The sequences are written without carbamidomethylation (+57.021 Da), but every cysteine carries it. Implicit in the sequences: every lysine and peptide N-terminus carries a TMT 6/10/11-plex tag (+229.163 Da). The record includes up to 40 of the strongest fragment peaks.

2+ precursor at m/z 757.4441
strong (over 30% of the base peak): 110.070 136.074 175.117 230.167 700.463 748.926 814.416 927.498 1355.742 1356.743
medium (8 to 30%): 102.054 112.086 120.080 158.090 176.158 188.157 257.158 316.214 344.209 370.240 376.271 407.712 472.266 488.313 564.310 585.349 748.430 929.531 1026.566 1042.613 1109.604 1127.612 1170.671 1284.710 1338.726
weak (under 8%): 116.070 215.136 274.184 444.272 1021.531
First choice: NQLNDLVTLVR - secure, 99%
Molecular formula: C63[13C]4H117N18[15N]O20; Error: -6.0 ppm; Cleavages seen: 9 of 10; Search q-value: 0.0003; Organism: Nematostella vectensis; Residues whose order the peaks leave open: N4-D5
Peak annotations: y1 175.117, whole tag 230.167, b5 814.416, y6 700.463, precursor-NH3^2+ 748.926, b6 927.498, b1 344.209, b2 472.266, b7 1026.566, b8 1127.612, y9 1042.613, b8-H2O 1109.604, y8 929.531, b3 585.349, y2-NH3 257.158, y10 1170.671, y1-NH3 158.090, a1 316.214, imm R-NH3 112.086, precursor-H2O^2+ 748.430, y4 488.313, y3-NH3 370.240, a2 444.272, y2 274.184, int(TL) 215.136

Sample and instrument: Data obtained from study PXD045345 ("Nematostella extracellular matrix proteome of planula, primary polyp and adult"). Species sampled: Nematostella vectensis. Protein cleavage by trypsin. Source instrument: Q Exactive.